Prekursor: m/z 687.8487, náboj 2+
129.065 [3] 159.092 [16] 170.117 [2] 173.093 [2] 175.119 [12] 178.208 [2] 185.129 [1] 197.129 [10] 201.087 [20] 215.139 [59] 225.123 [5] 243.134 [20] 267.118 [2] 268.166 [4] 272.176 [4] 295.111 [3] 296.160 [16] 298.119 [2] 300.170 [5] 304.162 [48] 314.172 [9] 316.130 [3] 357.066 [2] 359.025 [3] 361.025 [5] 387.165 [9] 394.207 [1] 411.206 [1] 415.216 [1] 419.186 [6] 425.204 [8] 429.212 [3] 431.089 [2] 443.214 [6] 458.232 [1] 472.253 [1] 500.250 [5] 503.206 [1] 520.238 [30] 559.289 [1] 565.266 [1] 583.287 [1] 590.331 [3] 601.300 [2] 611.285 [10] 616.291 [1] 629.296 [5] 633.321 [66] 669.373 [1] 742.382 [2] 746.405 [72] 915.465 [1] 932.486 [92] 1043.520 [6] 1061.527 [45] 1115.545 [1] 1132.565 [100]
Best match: EIAEWLLTDER
Confidence in the match: near certain, 99%
Modified residues: none; Elemental formula: C61H95N15O21; Error: +0.1 ppm; Share of listed intensity explained: 94%; Backbone bonds with an ion: 9 of 10
Annotation:
175.119 → y1
304.162 → y2
419.186 → y3
520.238 → y4
633.321 → y5
746.405 → y6
932.486 → y7
1061.527 → y8
1132.565 → y9
243.134 → b2
314.172 → b3
443.214 → b4
629.296 → b5
742.382 → b6
503.206 → y4-NH3
616.291 → y5-NH3
915.465 → y7-NH3
458.232 → y7-NH3++
1043.520 → y8-H2O
1115.545 → y9-NH3
225.123 → b2-H2O
296.160 → b3-H2O
425.204 → b4-H2O
611.285 → b5-H2O
215.139 → a2
415.216 → a4
601.300 → a5
173.093 → int(AE-CO)
185.129 → int(IA)
201.087 → int(AE)
272.176 → int(WL-CO)
298.119 → int(EW-H2O)
300.170 → int(WL)
316.130 → int(EW)
387.165 → int(AEW)
411.206 → int(EWL-H2O)
429.212 → int(EWL)
500.250 → int(IAEW)
159.092 → imm. W

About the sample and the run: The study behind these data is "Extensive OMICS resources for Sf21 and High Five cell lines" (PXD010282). The study's record names Spodoptera frugiperda and Trichoplusia ni. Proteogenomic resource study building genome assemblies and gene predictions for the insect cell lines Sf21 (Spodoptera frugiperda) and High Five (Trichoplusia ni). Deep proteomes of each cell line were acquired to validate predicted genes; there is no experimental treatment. Sample conditions: strain: High Five; material: cells; extract: tryptic peptides, high pH reversed-phase prefractionated; method: MaxQuant Andromeda peak list, HCD FTMS. Proteolysis was carried out with trypsin. Fragments with a clear isotope pattern were recalculated as singly charged ions.